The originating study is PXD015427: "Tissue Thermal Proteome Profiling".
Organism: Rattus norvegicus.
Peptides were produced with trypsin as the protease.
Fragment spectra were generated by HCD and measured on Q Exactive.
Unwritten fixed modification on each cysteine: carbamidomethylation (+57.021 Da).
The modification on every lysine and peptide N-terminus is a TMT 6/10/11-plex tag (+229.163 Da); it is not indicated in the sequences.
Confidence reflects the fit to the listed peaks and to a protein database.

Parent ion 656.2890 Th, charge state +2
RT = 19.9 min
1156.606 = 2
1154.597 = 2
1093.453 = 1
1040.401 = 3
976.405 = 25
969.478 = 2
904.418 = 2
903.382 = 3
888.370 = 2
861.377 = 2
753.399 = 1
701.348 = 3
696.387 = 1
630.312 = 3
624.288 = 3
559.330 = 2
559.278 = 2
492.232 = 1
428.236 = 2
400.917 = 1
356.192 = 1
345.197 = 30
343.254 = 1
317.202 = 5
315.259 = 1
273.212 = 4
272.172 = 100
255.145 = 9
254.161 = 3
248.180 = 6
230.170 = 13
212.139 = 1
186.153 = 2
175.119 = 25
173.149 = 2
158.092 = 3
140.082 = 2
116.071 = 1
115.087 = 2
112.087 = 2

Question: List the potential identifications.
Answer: N[+0.9840]M[+15.9949]MAACDPR
Confidence: 0.95
Other possibilities: N[+0.9840]MM[+15.9949]AACDPR [0.05]

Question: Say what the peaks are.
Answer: imm R-NH3 (112.087), y1-NH3 (158.092), y1 (175.119), tag ion (230.170), y2-H2O (254.161), y2-NH3 (255.145), y2 (272.172), a1 (317.202), b1 (345.197), b2-CH4SO (428.236), b2 (492.232), b3-CH4SO (559.278), prec-CH4SO^2 (624.288), b4-CH4SO (630.312), b5-CH4SO (701.348), b6-CH4SO (861.377), y8-CH4SO (903.382), b7-CH4SO (976.405), b7 (1040.401)

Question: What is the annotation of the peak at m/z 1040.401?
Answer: For m/z 1040.401, the assignment is b7: the first 7 residues (NMMAACD), charge 1+.